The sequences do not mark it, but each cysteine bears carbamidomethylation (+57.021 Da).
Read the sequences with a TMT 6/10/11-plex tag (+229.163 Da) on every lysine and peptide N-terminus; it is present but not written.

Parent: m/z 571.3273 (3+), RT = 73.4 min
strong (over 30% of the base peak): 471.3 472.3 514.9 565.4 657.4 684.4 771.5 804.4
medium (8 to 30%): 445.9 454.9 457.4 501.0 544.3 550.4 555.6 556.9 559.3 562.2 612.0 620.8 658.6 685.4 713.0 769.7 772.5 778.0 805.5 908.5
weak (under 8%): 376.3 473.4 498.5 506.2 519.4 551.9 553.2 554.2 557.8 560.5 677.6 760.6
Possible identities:
1. VSQIFHSPDLAIR - 99%
Modified residues: only the fixed ones
Mass error: -1.1 ppm
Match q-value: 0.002
Measured neutral mass: 1710.960 Da
Order not shown by the fragments: V1-Q3, P8-D9
Peaks accounted for:
- 445.9: y8-H2O++
- 454.9: y8++
- 471.3: b6++
- 472.3: y4
- 473.4: y4 iso1
- 514.9: b7++
- 519.4: y9-H2O++
- 544.3: b3
- 554.2: b8-H2O++
- 565.4: p-H2O+++
- 612.0: b9-H2O++
- 620.8: b9++
- 657.4: b4
- 658.6: b4 iso1
- 677.6: b10++
- 684.4: y6
- 685.4: y6 iso1
- 713.0: b11++
- 760.6: b12-H2O++
- 769.7: b12++
- 771.5: y7
- 772.5: y7 iso1
- 804.4: b5
- 805.5: b5 iso1
- 908.5: y8

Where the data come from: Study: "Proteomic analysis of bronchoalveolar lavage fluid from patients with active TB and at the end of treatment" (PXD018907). Organism of origin: Homo sapiens. Experimental condition: material: bronchoalveolar lavage fluid supernatant; mixed groups: active TB pretreatment and end of treatment in one TMT set; extract: albumin and IgG depleted, C18 StageTip fractionated peptides; fraction: fraction 7. The peptides come from proteins digested with trypsin. Acquisition: CID on Orbitrap Fusion Lumos. Low-resolution MS/MS; allow 0.5 m/z on fragment masses.